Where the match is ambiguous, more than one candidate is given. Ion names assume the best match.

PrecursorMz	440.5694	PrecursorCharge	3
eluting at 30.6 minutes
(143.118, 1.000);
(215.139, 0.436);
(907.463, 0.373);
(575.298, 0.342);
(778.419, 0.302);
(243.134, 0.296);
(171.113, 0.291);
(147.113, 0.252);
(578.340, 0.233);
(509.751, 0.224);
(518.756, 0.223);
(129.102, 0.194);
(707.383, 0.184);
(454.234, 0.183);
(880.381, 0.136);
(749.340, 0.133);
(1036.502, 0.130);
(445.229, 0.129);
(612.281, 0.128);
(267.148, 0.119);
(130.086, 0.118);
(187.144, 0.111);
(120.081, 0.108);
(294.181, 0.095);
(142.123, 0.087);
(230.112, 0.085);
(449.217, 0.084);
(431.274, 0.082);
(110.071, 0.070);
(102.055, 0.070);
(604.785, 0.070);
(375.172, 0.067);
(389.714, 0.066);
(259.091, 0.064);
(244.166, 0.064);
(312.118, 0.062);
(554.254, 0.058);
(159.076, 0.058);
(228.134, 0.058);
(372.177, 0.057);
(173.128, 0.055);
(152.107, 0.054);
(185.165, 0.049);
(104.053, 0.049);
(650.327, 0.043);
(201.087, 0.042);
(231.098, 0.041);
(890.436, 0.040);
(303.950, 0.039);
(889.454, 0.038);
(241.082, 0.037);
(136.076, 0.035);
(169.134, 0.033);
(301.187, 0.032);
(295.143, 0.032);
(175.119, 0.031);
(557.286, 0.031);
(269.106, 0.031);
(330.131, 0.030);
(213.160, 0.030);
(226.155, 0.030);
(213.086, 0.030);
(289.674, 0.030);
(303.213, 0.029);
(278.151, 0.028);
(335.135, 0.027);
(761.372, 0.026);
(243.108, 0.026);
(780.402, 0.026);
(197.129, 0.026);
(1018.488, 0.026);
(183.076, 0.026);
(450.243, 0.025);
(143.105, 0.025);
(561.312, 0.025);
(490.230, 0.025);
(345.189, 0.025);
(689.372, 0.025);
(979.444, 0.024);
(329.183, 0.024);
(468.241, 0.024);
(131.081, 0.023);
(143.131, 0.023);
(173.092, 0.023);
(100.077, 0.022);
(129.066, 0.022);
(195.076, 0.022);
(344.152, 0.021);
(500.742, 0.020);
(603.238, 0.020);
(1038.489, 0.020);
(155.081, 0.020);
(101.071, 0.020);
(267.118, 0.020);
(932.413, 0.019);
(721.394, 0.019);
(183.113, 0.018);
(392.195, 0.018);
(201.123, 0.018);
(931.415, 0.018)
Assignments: {"a2": 143.12, "y7": 907.46, "y9^2+": 575.30, "y6": 778.42, "internal-LE": 243.13, "b2": 171.11, "y1": 147.11, "y4": 578.34, "y8-H2O^2+": 509.75, "y8^2+": 518.76, "y1-H2O": 129.10, "y5": 707.38, "y7^2+": 454.23, "y8": 1036.50, "y7-H2O^2+": 445.23, "y1-NH3": 130.09, "immonium F": 120.08, "y3": 431.27, "immonium E": 102.06, "y6^2+": 389.71, "internal-EE": 259.09, "internal-EEA-H2O": 312.12, "internal-LEE": 372.18, "internal-VL-CO": 185.17, "internal-EA": 201.09, "internal-EE-CO": 231.10, "y7-NH3": 890.44, "y7-H2O": 889.45, "internal-EE-H2O": 241.08, "internal-EEA": 330.13, "internal-VL": 213.16, "y4^2+": 289.67, "y2": 303.21, "y8-H2O": 1018.49, "internal-EA-H2O": 183.08, "y4-NH3": 561.31, "y5-H2O^2+": 345.19, "y5-H2O": 689.37, "internal-EA-CO": 173.09, "immonium Q": 101.07}
Candidates, best first:
- AVLEEAEFQRK (confident)
Molecular formula: C58H94N16O19; Calculated monoisotopic mass: 1318.6881 Da; Share of listed intensity explained: 65%; Bonds covered: 9 of 10; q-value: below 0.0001; Source protein: Myomesin 2 (Myom2, Q14BI5); Taxon: Mus musculus; Observed mass: 1318.686 Da
Looks chimeric with: LTGAVMHYGNMK/3 at m/z 441.22, with b2 215.14, y2 278.15, y3 392.20, y4 449.22, y5 612.28, y6 749.34, y7 880.38, y8 979.44

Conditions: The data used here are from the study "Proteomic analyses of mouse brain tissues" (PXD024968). Source organism: Mus musculus. Enzyme: trypsin. The fragmentation method was HCD, and the measurements were made on Q Exactive HF.